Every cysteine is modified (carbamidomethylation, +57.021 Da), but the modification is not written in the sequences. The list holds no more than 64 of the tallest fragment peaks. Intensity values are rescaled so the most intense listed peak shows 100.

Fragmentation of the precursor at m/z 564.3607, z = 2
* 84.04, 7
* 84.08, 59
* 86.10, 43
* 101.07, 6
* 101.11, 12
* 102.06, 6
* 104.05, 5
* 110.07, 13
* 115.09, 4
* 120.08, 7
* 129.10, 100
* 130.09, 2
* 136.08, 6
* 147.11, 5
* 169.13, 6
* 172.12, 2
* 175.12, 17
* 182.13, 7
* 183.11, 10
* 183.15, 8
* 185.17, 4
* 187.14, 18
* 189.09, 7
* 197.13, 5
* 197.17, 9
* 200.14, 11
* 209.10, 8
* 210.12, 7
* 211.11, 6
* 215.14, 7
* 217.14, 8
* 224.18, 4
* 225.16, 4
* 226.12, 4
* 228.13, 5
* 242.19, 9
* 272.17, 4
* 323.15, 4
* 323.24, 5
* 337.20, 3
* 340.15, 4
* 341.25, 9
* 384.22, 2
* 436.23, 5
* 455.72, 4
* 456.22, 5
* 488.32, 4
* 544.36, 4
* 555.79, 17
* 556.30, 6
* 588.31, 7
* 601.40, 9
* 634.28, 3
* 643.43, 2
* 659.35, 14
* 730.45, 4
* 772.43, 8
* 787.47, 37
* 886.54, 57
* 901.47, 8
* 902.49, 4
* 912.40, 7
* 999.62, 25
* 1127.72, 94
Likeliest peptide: KLVGEIVLTR (secure)
Modified residues: none
Chemical formula: C51H94N14O14
Calculated monoisotopic mass: 1126.7074 Da
Bond coverage: 7 of 9
Order taken from the database: V7-T9
Fragment matches: parent (1127.72); imm. K-17 (84.08); y8 (886.54); imm. L/I (86.10); y7 (787.47); y9 (999.62); y1 (175.12); a1 (101.11); b2 (242.19); y5 (601.40); b3 (341.25); imm. E-18 (84.04); imm. E (102.06); b3-18 (323.24); b2-17 (225.16); b2-18 (224.18); y6 (730.45); y4 (488.32)

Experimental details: The sample is from Nematostella vectensis. For digestion, trypsin was used. The instrument in this experiment was Q Exactive. These are deconvoluted peaks, so an ion of higher charge, the precursor included, can appear at its 1+ m/z.